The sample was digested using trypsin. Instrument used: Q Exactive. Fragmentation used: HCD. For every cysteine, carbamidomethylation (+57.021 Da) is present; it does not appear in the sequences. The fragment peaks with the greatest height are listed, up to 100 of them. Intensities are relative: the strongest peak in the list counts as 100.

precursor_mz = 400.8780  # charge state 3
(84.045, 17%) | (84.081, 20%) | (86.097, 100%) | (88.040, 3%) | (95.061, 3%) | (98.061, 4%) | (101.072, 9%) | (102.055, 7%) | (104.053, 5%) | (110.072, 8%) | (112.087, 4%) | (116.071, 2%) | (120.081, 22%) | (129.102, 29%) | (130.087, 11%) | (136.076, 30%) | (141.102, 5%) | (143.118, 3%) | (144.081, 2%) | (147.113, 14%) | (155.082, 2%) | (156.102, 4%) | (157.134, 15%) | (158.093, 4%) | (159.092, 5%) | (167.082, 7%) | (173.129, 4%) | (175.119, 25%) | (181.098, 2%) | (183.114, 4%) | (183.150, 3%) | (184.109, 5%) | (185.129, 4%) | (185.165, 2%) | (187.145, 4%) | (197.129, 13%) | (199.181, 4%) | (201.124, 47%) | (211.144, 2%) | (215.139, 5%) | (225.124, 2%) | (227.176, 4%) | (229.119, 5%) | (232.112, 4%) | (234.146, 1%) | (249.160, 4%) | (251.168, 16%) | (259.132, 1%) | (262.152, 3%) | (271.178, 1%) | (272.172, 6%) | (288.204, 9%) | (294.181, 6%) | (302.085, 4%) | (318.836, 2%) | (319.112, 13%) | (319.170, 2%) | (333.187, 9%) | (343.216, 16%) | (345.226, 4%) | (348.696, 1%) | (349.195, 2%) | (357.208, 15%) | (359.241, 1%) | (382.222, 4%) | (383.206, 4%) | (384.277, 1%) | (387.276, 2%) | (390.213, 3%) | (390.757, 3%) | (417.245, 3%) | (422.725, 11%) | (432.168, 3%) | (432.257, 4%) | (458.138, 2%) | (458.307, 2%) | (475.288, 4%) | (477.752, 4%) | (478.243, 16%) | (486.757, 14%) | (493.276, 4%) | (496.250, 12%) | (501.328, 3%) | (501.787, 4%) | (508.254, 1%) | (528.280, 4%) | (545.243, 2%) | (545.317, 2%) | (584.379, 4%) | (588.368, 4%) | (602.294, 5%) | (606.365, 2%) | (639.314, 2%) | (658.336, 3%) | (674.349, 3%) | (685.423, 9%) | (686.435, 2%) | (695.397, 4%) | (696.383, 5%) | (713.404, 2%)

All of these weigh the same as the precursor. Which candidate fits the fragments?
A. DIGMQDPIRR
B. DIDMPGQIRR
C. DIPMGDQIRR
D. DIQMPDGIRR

D. b and y ions matched to peaks: 5 for A, 3 for B, 3 for C and 8 for D.

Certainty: very high
Peaks accounted for:
86.097 immonium L/I
201.124 a2
175.119 y1
84.045 immonium Q-NH3
478.243 y8-NH3++
251.168 y4++
357.208 y6++
486.757 y8++
422.725 y7++
101.072 immonium Q
104.053 immonium M
229.119 b2
696.383 y6-NH3
477.752 y8-H2O++
695.397 y6-H2O
158.093 y1-NH3
112.087 immonium R-NH3
88.040 a1
501.328 y4
713.404 y6
348.696 y6-NH3++